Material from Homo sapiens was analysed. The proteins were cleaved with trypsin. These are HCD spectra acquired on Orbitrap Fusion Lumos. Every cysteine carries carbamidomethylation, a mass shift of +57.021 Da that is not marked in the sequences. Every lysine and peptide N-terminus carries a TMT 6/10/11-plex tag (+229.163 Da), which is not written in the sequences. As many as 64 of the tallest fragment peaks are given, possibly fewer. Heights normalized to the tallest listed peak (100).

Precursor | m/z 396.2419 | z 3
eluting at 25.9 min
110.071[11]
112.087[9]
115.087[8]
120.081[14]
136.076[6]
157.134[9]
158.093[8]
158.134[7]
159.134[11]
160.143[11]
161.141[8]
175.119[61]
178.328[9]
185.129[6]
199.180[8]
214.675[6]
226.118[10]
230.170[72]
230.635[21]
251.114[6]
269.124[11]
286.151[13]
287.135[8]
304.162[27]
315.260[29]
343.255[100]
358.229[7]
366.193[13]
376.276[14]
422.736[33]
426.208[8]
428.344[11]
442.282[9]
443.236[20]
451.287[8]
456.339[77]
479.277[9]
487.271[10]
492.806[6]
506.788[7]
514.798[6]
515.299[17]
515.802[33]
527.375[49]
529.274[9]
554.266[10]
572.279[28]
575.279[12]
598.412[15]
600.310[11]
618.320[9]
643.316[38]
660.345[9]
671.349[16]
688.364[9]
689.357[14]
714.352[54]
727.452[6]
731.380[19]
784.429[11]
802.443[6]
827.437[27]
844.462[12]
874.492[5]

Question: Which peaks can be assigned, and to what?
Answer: R-NH3 immonium at 112.087, int(IA-CO) at 157.134, y1-NH3+ at 158.093, y1+ at 175.119, int(IA) at 185.129, intact tag at 230.170, y3++ at 230.635, y2-H2O+ at 286.151, y2-NH3+ at 287.135, y2+ at 304.162, a1+ at 315.260, b1+ at 343.255, y6++ at 366.193, y7++ at 422.736, a2+ at 428.344, b6++ at 442.282, y3-NH3+ at 443.236, b2+ at 456.339, b3+ at 527.375, y4-NH3+ at 572.279, b4+ at 598.412, y5-NH3+ at 643.316, y5+ at 660.345, y6-NH3+ at 714.352, b5+ at 727.452, y6+ at 731.380, y7-NH3+ at 827.437, y7+ at 844.462

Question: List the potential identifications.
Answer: LIAAERER (99%)

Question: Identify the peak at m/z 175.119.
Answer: Ion y1+ is the peak at m/z 175.119: the last residue (R), charge 1+.

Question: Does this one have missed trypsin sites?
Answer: Yes, 1; the enzyme did not cut after R6.